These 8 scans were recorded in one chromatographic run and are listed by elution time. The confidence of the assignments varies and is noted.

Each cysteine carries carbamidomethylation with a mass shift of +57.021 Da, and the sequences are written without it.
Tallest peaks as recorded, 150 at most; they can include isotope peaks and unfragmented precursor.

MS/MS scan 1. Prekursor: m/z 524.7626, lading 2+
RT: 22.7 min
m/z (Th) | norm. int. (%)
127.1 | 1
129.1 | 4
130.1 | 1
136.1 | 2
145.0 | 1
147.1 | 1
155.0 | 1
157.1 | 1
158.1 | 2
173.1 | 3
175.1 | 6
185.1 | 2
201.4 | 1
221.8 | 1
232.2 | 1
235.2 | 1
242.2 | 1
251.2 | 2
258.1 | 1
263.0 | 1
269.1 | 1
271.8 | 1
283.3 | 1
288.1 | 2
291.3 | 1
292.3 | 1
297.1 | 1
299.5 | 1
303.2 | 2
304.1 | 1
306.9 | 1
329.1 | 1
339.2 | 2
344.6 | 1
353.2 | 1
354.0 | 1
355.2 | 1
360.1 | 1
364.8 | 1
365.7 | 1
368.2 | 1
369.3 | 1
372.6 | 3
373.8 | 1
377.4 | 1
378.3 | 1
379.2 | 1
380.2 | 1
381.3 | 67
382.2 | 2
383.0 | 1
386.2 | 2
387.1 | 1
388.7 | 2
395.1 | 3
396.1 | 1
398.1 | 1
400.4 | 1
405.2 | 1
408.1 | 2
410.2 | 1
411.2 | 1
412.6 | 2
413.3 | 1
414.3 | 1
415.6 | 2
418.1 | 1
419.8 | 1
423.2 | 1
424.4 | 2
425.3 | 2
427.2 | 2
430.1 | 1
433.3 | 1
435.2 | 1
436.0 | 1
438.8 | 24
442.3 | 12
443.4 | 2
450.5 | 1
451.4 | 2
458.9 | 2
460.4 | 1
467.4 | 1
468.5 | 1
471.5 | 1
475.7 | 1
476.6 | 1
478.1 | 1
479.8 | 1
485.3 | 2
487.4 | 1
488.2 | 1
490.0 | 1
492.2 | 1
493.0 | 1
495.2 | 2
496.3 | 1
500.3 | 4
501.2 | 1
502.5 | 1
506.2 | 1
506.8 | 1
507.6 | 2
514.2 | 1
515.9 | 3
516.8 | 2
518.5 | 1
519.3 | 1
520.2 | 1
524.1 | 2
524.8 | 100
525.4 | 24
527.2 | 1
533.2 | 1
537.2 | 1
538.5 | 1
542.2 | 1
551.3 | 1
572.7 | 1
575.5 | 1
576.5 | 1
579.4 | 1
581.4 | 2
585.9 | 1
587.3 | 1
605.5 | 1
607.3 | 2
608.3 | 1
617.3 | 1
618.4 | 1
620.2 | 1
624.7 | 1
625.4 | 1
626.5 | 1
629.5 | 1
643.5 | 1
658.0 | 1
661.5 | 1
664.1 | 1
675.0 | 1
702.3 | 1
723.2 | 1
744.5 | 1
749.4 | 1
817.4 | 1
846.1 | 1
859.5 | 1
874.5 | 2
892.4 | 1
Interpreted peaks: 175.1 y1+ +R; 232.2 y2+ +G; 442.3 y4+ +PL; 381.3 y6++ +YR; 438.8 y7++ +D; 173.1 b2+ +GD; 288.1 b3+ +D; 607.3 b5+ +YR; 817.4 b7+ +PL; 874.5 b8+ +G; 425.3 y4-NH3+; 581.4 y5-NH3+; 744.5 y6-NH3+; 423.2 a4+; 136.1 imm(Y); 443.4 y4+ isotope; 608.3 b5+ isotope
What it could be:
- GDDYRPLGR (fairly confident, 85%)
- something else (doubtful, 15%)
Monoisotopic mass: 1047.5098 Da; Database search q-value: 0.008; Residues the ladder does not order: G1-D2, Y4-R5, P6-L7

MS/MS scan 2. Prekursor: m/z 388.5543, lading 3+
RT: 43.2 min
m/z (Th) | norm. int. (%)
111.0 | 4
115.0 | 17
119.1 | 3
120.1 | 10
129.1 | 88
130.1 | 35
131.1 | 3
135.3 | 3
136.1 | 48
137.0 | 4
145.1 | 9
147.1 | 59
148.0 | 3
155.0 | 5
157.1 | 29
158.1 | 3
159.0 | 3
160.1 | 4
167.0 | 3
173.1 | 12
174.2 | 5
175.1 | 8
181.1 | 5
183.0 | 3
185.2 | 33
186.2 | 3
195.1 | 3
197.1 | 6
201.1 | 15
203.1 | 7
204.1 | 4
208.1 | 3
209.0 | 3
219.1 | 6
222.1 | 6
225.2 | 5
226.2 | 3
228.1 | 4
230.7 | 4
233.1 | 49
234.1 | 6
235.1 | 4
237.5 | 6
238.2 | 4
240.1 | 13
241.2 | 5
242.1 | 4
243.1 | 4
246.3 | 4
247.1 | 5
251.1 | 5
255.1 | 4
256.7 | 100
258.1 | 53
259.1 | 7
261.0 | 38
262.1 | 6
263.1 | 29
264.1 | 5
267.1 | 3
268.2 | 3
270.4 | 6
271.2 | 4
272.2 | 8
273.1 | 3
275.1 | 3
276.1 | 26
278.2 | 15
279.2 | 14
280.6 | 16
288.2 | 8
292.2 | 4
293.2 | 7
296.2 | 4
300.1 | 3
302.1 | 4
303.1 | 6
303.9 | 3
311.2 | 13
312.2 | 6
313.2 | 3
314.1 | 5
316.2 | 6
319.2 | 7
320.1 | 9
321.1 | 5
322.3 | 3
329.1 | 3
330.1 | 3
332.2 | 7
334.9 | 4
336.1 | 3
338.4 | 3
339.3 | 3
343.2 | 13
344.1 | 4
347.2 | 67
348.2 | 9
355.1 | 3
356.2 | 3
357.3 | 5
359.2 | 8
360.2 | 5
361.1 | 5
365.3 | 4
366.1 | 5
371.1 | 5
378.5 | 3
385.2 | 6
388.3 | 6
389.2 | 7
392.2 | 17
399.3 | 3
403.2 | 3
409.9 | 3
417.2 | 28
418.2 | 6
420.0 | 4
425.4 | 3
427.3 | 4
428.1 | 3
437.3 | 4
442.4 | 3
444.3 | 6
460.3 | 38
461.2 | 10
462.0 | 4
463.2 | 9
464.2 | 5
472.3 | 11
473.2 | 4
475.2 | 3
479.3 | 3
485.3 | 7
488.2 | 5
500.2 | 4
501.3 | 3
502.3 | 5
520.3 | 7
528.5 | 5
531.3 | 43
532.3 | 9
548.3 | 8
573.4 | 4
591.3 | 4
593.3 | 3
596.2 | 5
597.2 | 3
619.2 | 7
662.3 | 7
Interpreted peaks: 147.1 y1+ +K; 276.1 y2+ +E; 347.2 y3+ +A; 460.3 y4+ +L; 531.3 y5+ +A; 662.3 y6+ +M; 502.3 b4+; 129.1 y1-H2O+; 311.2 a3+; 136.1 imm(Y); 461.2 y4+ isotope; 532.3 y5+ isotope
What it could be:
- LKPYMALAEK (fairly confident, 85%)
- something else (doubtful, 15%)
Monoisotopic mass: 1162.6420 Da; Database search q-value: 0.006; Residues the ladder does not order: L1-Y4

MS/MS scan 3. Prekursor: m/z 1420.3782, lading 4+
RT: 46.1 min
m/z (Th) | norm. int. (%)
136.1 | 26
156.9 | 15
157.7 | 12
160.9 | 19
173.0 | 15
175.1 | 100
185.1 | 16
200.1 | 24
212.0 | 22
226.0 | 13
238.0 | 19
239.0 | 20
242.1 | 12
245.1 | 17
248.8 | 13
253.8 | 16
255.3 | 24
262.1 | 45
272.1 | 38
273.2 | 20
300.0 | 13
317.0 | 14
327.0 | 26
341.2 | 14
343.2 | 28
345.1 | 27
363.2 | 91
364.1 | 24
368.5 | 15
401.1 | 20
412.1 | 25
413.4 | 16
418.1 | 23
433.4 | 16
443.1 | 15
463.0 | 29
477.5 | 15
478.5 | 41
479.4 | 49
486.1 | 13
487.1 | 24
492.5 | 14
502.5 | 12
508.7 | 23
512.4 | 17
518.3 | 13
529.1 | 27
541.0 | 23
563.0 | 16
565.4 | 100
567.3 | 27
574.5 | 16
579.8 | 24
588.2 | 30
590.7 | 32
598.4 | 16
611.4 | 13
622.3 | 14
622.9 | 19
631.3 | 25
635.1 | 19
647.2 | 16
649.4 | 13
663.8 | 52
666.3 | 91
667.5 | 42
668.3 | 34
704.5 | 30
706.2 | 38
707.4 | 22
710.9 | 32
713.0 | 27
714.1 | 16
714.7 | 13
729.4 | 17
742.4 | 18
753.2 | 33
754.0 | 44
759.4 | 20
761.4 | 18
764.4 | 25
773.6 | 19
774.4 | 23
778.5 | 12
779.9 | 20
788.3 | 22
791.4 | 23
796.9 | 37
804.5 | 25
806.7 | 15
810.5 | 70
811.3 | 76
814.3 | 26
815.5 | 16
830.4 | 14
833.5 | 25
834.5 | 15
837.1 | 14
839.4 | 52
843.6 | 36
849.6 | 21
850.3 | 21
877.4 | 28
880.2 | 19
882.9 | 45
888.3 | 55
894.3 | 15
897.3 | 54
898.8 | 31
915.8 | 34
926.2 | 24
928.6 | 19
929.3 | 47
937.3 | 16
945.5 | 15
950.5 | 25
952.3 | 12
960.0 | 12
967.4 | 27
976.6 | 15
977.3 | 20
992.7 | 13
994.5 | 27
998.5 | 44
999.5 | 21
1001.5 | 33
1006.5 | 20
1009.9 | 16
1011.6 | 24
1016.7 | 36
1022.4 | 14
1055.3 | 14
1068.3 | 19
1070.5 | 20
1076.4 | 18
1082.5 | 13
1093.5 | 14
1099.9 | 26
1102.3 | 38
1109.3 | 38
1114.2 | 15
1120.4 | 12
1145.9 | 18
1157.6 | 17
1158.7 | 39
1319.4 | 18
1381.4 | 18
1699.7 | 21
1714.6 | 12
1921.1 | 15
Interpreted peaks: none made
What it could be: no confident match

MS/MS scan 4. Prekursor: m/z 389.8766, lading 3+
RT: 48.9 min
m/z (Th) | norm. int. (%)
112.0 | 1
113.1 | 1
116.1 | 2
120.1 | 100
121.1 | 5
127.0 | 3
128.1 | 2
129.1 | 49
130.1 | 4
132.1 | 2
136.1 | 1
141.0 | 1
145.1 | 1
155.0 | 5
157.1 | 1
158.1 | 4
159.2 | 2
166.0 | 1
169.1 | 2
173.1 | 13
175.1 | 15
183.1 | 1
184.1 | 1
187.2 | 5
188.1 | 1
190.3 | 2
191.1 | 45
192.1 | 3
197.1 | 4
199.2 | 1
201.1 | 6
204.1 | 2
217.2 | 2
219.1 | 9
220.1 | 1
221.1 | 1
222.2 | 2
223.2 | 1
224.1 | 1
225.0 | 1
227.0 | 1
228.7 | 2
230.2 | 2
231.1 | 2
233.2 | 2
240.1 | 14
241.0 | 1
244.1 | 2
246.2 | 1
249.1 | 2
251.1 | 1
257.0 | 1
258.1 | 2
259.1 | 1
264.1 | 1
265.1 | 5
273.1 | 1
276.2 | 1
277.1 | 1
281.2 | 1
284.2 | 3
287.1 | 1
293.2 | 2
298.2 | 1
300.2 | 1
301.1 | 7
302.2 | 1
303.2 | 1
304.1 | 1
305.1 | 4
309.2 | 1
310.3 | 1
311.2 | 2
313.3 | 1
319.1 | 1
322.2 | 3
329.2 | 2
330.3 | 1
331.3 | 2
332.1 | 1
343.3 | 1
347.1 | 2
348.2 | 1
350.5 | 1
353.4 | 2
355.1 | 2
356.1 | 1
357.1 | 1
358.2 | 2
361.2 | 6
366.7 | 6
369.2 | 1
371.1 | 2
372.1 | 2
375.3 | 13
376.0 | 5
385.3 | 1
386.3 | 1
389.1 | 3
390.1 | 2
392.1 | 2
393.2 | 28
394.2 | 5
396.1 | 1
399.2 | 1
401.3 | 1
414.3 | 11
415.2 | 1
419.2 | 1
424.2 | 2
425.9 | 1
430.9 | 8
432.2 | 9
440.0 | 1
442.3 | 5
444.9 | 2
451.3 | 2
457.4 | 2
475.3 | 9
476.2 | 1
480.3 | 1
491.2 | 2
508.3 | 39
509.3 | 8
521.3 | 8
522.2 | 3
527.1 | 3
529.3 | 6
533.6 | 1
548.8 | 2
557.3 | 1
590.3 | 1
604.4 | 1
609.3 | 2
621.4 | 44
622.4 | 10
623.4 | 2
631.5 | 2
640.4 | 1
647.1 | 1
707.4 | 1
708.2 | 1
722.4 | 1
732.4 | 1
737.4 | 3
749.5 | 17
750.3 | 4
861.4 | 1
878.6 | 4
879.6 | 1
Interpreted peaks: 175.1 y1+ +R; 322.2 y2+ +F; 393.2 y3+ +A; 197.1 y3++; 508.3 y4+ +D; 621.4 y5+ +I; 749.5 y6+ +K; 878.6 y7+ +E; 475.3 y8++ +A; 219.1 b2+ +AF; 430.9 y7-H2O++; 201.1 b2-H2O+; 529.3 b5-H2O+; 191.1 a2+; 375.3 y6++ or y3-H2O+; 120.1 imm(F); 394.2 y3+ isotope; 509.3 y4+ isotope; 622.4 y5+ isotope; 750.3 y6+ isotope; 879.6 y7+ isotope
What it could be:
- AFAEKIDAFR (confident, 99%)
Monoisotopic mass: 1166.6084 Da; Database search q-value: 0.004; Residues the ladder does not order: A1-F2

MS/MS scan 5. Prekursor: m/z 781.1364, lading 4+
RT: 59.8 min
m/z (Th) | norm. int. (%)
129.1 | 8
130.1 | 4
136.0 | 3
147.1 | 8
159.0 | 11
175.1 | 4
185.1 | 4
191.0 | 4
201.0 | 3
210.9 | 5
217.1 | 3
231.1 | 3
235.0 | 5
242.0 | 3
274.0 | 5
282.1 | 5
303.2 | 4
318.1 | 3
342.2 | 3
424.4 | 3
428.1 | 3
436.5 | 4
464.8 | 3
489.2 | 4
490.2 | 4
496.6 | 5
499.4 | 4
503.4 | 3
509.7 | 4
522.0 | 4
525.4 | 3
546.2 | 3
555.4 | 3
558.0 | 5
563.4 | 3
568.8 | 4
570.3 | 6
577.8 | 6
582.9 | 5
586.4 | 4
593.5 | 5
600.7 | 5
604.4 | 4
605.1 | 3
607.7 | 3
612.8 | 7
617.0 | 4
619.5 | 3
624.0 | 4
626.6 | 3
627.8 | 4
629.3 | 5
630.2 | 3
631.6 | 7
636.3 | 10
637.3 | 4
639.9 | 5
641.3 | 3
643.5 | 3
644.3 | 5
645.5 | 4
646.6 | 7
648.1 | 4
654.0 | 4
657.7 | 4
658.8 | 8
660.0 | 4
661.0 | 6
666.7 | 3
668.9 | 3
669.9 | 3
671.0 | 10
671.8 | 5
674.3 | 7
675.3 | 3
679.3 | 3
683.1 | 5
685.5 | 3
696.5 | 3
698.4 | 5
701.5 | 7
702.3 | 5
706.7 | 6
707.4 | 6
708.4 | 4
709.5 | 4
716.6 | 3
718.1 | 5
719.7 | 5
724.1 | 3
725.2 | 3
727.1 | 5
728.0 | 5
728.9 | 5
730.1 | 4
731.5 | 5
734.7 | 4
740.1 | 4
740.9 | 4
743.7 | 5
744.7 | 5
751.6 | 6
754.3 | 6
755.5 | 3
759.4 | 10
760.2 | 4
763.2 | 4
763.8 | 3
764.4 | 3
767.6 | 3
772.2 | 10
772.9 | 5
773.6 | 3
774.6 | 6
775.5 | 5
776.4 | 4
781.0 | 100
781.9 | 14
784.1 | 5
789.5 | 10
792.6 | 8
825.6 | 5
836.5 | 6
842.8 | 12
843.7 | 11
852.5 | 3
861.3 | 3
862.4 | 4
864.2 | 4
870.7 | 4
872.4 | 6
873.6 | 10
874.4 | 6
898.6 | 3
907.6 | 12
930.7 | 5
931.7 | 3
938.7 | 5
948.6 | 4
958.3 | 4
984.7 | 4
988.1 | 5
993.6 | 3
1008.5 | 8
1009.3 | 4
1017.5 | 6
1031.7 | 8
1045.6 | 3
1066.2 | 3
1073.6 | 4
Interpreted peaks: 147.1 y1+ +K; 546.2 y5+; 1017.5 y9+; 792.6 y15++; 907.6 y17++ +ET; 958.3 y18++ +T; 1008.5 y19++ +T; 1066.2 y20++ +D; 674.3 b7+; 789.5 y7+ or b8+
What it could be:
- AKANM[Oxidation]AADTTDTTETGDAPLIDLNEASIKK (confident, 98%)
Monoisotopic mass: 3120.5133 Da; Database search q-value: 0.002; Residues the ladder does not order: A1-A7, D8-T10, E14-T15, G16-I21, D22-E25, A26-K29

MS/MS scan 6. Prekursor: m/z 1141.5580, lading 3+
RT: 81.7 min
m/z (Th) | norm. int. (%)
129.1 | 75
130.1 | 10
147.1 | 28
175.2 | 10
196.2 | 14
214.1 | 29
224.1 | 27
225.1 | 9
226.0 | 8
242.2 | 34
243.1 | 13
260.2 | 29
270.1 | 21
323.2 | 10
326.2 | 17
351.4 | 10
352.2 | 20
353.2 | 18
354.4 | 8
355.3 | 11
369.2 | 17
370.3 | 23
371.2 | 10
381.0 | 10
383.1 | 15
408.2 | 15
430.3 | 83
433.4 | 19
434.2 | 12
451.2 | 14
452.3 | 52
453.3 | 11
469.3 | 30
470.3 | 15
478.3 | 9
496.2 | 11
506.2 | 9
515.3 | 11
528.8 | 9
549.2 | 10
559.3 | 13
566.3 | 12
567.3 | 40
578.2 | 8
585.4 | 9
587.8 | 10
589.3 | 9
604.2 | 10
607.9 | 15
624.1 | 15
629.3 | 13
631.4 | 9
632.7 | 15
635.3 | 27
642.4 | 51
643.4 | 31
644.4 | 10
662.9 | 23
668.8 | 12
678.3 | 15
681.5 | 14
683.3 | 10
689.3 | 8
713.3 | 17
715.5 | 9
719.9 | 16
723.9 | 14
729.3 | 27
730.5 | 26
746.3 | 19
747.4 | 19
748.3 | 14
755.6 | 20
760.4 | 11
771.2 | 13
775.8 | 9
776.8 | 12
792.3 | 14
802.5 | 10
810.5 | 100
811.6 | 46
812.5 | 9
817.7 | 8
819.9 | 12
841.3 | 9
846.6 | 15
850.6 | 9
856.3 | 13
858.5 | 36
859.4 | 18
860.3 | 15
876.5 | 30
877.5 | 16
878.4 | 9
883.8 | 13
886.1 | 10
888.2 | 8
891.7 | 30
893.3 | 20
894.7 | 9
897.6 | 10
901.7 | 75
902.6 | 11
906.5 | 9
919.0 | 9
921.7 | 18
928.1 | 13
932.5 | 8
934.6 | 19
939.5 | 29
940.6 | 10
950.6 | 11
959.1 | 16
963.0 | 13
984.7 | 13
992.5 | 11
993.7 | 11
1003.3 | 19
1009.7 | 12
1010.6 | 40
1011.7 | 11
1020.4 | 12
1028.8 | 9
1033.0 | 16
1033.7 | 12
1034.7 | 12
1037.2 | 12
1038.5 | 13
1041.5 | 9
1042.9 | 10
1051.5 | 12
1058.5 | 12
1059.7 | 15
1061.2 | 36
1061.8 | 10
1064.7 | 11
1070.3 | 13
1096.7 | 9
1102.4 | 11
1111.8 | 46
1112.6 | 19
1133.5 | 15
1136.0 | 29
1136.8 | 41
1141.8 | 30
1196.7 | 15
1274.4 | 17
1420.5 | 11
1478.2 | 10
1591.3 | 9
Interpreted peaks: none made
What it could be: unknown

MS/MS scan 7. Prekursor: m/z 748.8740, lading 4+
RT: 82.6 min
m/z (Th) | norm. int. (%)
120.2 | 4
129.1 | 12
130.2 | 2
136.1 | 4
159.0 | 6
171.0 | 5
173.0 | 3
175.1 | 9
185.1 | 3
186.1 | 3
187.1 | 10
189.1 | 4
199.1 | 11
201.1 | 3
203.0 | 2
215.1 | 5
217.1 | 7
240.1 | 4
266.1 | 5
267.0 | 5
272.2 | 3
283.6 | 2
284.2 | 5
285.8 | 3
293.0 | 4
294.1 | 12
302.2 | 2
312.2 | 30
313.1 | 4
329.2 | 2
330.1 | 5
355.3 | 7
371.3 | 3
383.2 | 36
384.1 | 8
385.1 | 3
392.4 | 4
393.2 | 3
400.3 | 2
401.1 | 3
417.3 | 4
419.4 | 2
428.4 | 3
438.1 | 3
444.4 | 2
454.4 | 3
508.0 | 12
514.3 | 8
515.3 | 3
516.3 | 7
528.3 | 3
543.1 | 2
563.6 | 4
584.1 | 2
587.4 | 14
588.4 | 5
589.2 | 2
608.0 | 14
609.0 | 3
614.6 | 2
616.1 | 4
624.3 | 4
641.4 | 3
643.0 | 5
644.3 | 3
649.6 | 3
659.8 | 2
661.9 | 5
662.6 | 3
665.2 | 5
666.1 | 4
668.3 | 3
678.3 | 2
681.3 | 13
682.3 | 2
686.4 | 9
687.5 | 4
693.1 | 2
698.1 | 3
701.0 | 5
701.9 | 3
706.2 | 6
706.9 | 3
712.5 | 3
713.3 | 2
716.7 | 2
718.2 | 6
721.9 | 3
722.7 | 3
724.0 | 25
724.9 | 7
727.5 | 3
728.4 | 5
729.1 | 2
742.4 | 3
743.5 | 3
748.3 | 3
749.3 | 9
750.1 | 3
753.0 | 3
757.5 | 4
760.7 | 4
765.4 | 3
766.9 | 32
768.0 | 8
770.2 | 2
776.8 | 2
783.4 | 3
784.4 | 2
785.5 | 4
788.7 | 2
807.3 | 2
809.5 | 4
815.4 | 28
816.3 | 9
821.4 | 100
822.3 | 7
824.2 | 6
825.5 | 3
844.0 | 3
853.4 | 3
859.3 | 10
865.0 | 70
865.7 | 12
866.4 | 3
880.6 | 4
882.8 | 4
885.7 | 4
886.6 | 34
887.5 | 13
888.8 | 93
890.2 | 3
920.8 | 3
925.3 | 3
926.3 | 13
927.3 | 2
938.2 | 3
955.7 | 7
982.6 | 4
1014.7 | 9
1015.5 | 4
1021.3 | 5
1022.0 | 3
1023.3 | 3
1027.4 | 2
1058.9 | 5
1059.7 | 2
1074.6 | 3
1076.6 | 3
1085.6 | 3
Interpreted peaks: 175.1 y1+ +R; 417.3 y3+ +IE; 516.3 y4+ +V; 587.4 y5+ +A; 294.1 y5++; 686.4 y6+ +V; 815.4 y7+ +E; 1014.7 y9+ +KA; 508.0 y9++; 608.0 y11++ +AE; 681.3 y19+++; 724.0 y20+++ +Q; 766.9 y21+++ +E; 821.4 y22+++ +Y; 865.0 y23+++ +M; 888.8 y24+++ +A; 926.3 y25+++ +I; 217.1 b2+ +ES; 330.1 b3+ +I; 401.1 b4+ +A; 199.1 b2-H2O+; 312.2 b3-H2O+; 383.2 b4-H2O+; 189.1 a2+; 302.2 a3+; 136.1 imm(Y); 384.1 b4-H2O+ isotope; 588.4 y5+ isotope; 687.5 y6+ isotope; 816.3 y7+ isotope; 1015.5 y9+ isotope
What it could be:
- ESIAMYEQGGRQELADAEKAEVAVIER (confident, 99%)
Monoisotopic mass: 2991.4608 Da; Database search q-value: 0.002; Residues the ladder does not order: E1-S2, G9-D16, A17-E18, K19-A20, I25-E26

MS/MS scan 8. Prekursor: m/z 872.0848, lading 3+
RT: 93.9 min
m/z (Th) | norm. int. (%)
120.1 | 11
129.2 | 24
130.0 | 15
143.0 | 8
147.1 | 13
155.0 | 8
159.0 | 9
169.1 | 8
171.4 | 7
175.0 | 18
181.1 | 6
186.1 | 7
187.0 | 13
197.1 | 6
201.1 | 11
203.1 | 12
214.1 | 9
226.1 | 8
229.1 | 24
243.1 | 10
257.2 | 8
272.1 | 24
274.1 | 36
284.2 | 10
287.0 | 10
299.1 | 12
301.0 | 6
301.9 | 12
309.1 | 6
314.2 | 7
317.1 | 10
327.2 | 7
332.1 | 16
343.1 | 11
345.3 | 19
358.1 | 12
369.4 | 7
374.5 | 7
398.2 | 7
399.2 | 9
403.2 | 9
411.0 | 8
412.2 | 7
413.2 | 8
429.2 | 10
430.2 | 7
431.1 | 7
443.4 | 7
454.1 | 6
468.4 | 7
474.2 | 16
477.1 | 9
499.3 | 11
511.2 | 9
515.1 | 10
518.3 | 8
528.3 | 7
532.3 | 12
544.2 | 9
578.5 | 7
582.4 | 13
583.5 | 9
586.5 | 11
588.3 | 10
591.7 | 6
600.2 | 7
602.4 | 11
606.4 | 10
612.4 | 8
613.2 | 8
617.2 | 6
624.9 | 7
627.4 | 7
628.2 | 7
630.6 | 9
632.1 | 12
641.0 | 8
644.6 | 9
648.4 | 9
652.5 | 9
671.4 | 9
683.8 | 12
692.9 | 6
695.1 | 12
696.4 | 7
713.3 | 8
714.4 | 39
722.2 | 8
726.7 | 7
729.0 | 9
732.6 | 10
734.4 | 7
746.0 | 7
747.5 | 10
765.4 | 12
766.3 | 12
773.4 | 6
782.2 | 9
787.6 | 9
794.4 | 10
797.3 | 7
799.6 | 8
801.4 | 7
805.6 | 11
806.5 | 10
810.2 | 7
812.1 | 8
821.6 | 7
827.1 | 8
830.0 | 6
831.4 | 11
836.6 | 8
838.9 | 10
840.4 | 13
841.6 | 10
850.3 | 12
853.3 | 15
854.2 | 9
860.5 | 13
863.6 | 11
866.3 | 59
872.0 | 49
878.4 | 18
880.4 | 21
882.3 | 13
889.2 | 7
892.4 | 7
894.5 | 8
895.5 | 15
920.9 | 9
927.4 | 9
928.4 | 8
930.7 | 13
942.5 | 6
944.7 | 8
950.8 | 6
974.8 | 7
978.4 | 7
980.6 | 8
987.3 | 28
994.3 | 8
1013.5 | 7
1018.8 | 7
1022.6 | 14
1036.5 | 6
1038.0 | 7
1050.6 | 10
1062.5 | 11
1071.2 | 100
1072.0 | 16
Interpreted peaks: 602.4 y5+; 765.4 y6+ +Y; 878.4 y7+ +I; 1050.6 y9+ +GD; 1022.6 y18++; 1071.2 y19++ +P; 714.4 y19+++; 143.0 b2+ +AA; 274.1 b3+ +M; 474.2 b5+ +AE; 600.2 b12++; 214.1 y2-H2O+; 398.2 y4-H2O+; 399.2 y4-NH3+; 866.3 precursor-H2O+++; 159.0 imm(W)
What it could be:
- AAMAEPANSEINDHLGDIYWALGR (confident, 98%)
Monoisotopic mass: 2613.2282 Da; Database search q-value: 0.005; Residues the ladder does not order: A4-E5, A7-N12, D13-L15, G16-D17, W20-R24

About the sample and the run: Organisms in this study: Rhizobium sp. Leaf68 and Sphingomonas sp. Leaf257. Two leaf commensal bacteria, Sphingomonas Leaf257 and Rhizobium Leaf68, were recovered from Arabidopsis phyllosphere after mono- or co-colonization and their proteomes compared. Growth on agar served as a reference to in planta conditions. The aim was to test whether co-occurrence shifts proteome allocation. Cell pellets lysed in urea with sonication, reduced, alkylated, trypsin digested, C18 desalted; analysed by nanoUPLC on Orbitrap Fusion Tribrid, 3% ACN/0.1% FA resolubilization. The digest was prepared with trypsin. Tandem mass spectra were obtained on Orbitrap Fusion by means of HCD fragmentation. Expect fragment mass errors of up to 0.5 m/z.